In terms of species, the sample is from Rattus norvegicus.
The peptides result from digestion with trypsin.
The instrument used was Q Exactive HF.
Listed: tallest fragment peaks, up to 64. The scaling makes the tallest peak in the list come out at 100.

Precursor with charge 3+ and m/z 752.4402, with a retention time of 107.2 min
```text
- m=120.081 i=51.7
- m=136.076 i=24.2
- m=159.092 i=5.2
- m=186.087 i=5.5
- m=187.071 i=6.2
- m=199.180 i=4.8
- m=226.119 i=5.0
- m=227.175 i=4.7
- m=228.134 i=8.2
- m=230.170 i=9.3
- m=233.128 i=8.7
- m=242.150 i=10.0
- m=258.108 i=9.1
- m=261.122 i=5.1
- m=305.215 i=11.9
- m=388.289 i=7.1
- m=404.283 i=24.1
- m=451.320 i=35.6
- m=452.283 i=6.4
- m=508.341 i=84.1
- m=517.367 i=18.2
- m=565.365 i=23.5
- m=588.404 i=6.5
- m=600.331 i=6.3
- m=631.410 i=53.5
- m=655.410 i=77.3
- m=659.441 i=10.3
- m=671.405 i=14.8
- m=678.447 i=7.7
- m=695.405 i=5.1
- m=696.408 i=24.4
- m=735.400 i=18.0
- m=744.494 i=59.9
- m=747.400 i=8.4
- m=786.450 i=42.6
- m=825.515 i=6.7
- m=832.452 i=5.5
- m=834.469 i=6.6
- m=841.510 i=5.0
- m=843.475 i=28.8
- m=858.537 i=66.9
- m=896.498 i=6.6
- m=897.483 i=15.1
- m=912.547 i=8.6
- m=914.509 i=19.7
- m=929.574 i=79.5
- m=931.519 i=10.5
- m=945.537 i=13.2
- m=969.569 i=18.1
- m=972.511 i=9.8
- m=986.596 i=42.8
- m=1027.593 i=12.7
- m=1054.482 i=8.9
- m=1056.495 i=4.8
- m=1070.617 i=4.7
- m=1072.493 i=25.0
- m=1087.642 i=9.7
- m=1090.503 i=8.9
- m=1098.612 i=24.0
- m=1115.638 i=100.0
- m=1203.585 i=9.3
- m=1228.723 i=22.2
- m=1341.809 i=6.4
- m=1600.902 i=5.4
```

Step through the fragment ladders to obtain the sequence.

The neutral mass is 2254.299 Da for the 3+ precursor at m/z 752.4402.

For the y series, read from the C-terminus and start from water plus a proton (19.018):
y1 451.320: +432.302 = K(+304.21)
y2 508.341: +57.021 = G
y3 655.410: +147.069 = F
y4 786.450: +131.040 = M
y5 914.509: +128.059 = Q
y6 1027.593: +113.084 = L/I
Interval from the last y ion to the full peptide (MH+): 1227.71 = a gap, not read here

b series, N-terminal end first, starting from the mass of a proton (1.007):
b1 404.283: +403.276 = V with the terminal +304.21
b2 517.367: +113.084 = L/I
b3 631.410: +114.043 = N
b4 744.494: +113.084 = L/I
b5 858.537: +114.043 = N
b6 929.574: +71.037 = A
b7 986.596: +57.022 = G
b8 1115.638: +129.042 = E
b9 1228.723: +113.085 = L/I
b10 1341.809: +113.086 = L/I
b12 1600.902: +259.093 = a gap consistent with C(+57.02) + V, or M + Q
Final b -> MH+ less water: 636.39 = a gap, not read here

[TMTpro]-VLNLNAGEILQMFGK[TMTpro] is the matched peptide, and its calculated mass is 2254.300 Da. Note that the steps do not separate L from I.

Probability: 99%
Annotated peaks:
  120.081 imm F
  186.087 NA internal
  187.071 GE internal
  199.180 IL-CO internal
  227.175 IL internal
  228.134 LN internal
  242.150 LQ internal
  258.108 AGE internal
  305.215 cleaved tag
  404.283 b1
  451.320 y1
  508.341 y2
  517.367 b2
  631.410 b3
  655.410 y3
  744.494 b4
  786.450 y4
  841.510 b5-NH3
  858.537 b5
  897.483 y5-NH3
  912.547 b6-NH3
  914.509 y5
  929.574 b6
  969.569 b7-NH3
  986.596 b7
  1027.593 y6
  1087.642 a8
  1098.612 b8-NH3
  1115.638 b8
  1228.723 b9
  1341.809 b10
  1600.902 b12